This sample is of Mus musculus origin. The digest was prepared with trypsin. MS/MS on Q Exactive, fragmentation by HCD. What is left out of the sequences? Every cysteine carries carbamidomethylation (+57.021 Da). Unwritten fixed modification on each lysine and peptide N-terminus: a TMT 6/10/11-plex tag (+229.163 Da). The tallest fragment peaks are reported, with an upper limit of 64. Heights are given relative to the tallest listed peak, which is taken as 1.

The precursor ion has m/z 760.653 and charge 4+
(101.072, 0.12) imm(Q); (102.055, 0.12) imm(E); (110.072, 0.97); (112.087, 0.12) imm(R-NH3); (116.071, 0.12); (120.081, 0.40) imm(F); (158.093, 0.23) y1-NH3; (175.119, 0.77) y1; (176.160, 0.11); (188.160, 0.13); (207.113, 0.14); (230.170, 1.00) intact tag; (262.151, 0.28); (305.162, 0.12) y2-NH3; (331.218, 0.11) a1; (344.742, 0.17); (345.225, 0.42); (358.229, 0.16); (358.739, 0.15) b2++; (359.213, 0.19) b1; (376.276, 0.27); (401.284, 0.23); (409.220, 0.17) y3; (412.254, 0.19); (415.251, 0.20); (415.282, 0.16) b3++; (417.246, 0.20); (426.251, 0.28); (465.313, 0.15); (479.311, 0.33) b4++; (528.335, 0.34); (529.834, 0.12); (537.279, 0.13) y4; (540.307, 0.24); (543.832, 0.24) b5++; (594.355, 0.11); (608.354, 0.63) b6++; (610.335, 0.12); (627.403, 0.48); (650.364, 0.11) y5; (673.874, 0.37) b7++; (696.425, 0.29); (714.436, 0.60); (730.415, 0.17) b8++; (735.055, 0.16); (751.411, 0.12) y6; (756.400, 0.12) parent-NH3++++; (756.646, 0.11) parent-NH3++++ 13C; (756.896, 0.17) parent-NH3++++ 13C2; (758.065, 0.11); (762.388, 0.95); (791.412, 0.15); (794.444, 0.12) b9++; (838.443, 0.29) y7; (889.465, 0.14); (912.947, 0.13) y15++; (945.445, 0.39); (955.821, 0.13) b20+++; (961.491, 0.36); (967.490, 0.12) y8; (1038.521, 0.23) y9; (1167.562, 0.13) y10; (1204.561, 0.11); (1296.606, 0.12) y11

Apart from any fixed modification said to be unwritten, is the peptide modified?
No reportable modification.

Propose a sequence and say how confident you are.
EKLQEEMLQREEAESTLQSFR (confidence 99%)

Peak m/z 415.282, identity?
The ion at m/z 415.282 is b3++, corresponding to the first 3 residues (EKL), charge 2+.

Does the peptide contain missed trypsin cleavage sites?
2 left uncut: after K2 and R10.

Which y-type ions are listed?
y1, y3, y4, y5, y6, y7, y8, y9, y10, y11 and y15.